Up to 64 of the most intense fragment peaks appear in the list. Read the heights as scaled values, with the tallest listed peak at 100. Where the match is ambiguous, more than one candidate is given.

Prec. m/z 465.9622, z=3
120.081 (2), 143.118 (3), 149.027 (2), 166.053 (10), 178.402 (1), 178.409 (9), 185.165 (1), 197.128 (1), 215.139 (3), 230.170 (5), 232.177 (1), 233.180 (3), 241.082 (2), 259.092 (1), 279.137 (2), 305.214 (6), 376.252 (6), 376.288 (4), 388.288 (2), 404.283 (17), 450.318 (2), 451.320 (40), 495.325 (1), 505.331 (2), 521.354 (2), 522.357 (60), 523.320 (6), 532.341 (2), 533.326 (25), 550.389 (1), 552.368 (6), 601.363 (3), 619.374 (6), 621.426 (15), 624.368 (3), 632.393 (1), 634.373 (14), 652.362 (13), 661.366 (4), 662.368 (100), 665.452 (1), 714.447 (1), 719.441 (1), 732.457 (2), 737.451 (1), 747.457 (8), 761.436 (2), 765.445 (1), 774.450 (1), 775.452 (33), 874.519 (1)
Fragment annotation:
  662.37 b3
  522.36 y2
  451.32 y1
  775.45 b4
  533.33 b2
  404.28 b1
  621.43 y3
  634.37 a3
  747.46 a4
  305.21 cleaved tag
  376.29 a1
  505.33 a2
  241.08 internal EE-H2O
  874.52 b5
  259.09 internal EE
Leading candidate: (tmtpro)-VEEIVAK(tmtpro), probability 0.65; or (tmtpro)-VEELVAK(tmtpro), probability 0.35
The I/L forms fit the peaks equally well.
Observed mass: 1394.865 Da

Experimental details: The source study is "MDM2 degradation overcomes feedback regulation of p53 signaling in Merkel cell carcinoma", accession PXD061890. Source species: Homo sapiens. Proteolytic enzyme: trypsin. Instrument: Orbitrap Fusion Lumos; fragmentation: HCD.